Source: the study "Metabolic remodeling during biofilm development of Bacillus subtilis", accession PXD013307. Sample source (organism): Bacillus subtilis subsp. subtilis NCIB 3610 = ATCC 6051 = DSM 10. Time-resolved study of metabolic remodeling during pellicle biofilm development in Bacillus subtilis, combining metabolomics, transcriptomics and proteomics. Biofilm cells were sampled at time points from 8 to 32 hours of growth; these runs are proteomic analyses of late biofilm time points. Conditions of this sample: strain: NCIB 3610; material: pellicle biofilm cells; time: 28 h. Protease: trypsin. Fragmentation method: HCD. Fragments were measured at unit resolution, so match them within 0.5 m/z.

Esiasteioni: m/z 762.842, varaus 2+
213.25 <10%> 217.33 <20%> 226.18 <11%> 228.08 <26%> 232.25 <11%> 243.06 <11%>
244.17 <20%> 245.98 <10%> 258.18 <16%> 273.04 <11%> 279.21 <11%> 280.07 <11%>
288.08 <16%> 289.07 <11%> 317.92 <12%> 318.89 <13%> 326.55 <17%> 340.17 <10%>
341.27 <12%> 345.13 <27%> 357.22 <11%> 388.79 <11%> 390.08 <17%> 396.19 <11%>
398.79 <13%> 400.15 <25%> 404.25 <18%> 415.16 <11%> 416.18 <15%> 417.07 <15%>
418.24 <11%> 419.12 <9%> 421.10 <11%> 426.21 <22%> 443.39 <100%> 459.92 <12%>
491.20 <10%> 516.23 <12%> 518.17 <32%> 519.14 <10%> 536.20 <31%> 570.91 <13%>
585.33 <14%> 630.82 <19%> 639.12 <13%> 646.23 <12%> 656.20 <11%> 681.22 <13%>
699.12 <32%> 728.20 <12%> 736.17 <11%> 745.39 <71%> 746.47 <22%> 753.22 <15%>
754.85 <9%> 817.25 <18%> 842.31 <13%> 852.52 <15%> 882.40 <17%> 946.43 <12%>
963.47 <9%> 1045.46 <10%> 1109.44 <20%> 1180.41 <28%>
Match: SEQAYENM[Oxidation]IPNGR
Certainty: 0.99
PTMs: oxidation on M8
Chemical formula: C62H97N19O24S
Calculated monoisotopic mass: 1523.6675 Da
Backbone bonds with an ion: 6 of 12
From protein: Uncharacterized N-acetyltransferase YdgE (ydgE, P96703)
Residues whose order the peaks leave open: S1-Q3, N7-I9, P10-N11, G12-R13
Labelled peaks:
213.25 <10%>(?) 217.33 <20%>(?) 226.18 <11%>(?) 228.08 <26%>(?) 232.25 <11%>(y2) 243.06 <11%>(?)
244.17 <20%>(?) 245.98 <10%>(?) 258.18 <16%>(?) 273.04 <11%>(?) 279.21 <11%>(?) 280.07 <11%>(?)
288.08 <16%>(?) 289.07 <11%>(?) 317.92 <12%>(?) 318.89 <13%>(?) 326.55 <17%>(?) 340.17 <10%>(?)
341.27 <12%>(?) 345.13 <27%>(b3) 357.22 <11%>(?) 388.79 <11%>(?) 390.08 <17%>(?) 396.19 <11%>(?)
398.79 <13%>(?) 400.15 <25%>(?) 404.25 <18%>(?) 415.16 <11%>(?) 416.18 <15%>(b4) 417.07 <15%>(?)
418.24 <11%>(?) 419.12 <9%>(?) 421.10 <11%>(?) 426.21 <22%>(y4-NH3) 443.39 <100%>(y4) 459.92 <12%>(?)
491.20 <10%>(?) 516.23 <12%>(?) 518.17 <32%>(?) 519.14 <10%>(?) 536.20 <31%>(?) 570.91 <13%>(?)
585.33 <14%>(?) 630.82 <19%>(?) 639.12 <13%>(?) 646.23 <12%>(?) 656.20 <11%>(?) 681.22 <13%>(?)
699.12 <32%>(?) 728.20 <12%>(?) 736.17 <11%>(?) 745.39 <71%>(?) 746.47 <22%>(?) 753.22 <15%>(?)
754.85 <9%>(?) 817.25 <18%>(y7) 842.31 <13%>(?) 852.52 <15%>(?) 882.40 <17%>(?) 946.43 <12%>(y8)
963.47 <9%>(?) 1045.46 <10%>(?) 1109.44 <20%>(y9) 1180.41 <28%>(y10)